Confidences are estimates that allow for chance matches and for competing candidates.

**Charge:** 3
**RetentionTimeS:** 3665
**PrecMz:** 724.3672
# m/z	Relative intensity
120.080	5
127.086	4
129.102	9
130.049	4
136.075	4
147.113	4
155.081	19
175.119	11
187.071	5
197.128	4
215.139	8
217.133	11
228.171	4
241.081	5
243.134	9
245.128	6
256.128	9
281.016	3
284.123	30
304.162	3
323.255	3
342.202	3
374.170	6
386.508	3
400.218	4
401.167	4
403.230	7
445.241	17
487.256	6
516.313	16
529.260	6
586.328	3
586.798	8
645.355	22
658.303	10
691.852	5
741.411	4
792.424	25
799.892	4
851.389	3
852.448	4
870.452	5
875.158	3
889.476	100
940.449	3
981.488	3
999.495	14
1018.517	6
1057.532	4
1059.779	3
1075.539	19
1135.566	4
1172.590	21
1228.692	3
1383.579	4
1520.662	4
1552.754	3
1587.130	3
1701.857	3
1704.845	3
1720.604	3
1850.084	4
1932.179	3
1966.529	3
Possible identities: {"ELVKAAEEEPGEPFEIVER": "almost certain, 99%"}
Theoretical neutral mass: 2170.0794 Da; Error: +0.2 ppm; Protein match: Ankyrin-2 (ANK2, Q01484); Protein positions: 1536-1554; Protein's organism: Homo sapiens; Neutral mass: 2170.080 Da; Stretches of unproven order: E1-L2, K4-E7
Assigned peaks: 120.08 imm(F), 127.09 internal-PG-CO, 155.08 internal-PG, 175.12 y1, 187.07 internal-GE, 215.14 a2, 217.13 internal-PF-CO, 228.17 internal-VK, 243.13 b2, 245.13 internal-PF, 284.12 internal-EPG, 304.16 y2, 342.20 b3, 374.17 internal-EPF, 400.22 internal-KAAE, 401.17 internal-AAEE, 403.23 y3, 445.24 y7(2+), 487.26 internal-PFEI, 516.31 y4, 586.80 y10(2+), 645.36 y5, 741.41 b7, 792.42 y6, 852.45 b8-H2O, 870.45 b8, 889.48 y7, 981.49 b9-H2O, 999.50 b9, 1018.52 y8, 1057.53 y9-H2O, 1075.54 y9, 1135.57 b11-H2O, 1172.59 y10

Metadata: In terms of species, the sample is from Homo sapiens. Sample conditions: clinical group: histologically normal; time: adult; material: frontal cortex; extract: basic reversed-phase peptide fractionation; method: basic reversed-phase fractionation, LTQ Orbitrap Elite; fraction: 08. Protease used: trypsin. Fragmentation | HCD.